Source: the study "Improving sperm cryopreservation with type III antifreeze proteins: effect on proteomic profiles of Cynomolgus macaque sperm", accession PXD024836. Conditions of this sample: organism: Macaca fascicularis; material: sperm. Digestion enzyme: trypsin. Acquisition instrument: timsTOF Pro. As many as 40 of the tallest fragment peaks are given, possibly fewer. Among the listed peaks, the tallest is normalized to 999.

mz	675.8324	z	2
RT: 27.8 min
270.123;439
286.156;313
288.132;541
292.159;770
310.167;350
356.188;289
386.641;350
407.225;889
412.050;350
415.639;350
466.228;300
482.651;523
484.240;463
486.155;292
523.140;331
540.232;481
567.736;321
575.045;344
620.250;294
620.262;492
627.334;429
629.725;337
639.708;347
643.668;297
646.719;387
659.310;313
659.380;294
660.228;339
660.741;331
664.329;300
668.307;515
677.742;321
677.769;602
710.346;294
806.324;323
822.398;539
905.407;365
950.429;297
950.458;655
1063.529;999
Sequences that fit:
#1 WTIQSAEQPYK (0.99)
Modifications: none; Molecular formula: C62H91N15O19; Error: -8.4 ppm; Intensity explained: 26%; Bond coverage: 5 of 10; Observed mass: 1349.650 Da; Specificity: one end was not made by the enzyme; Stretches of unproven order: W1-T2, S5-A6, E7-Q8, P9-K11
Peak annotations: y3 = 407.23; y5 = 664.33; y7 = 822.40; y8 = 950.46; y9 = 1063.53; b2 = 288.13; b2-H2O = 270.12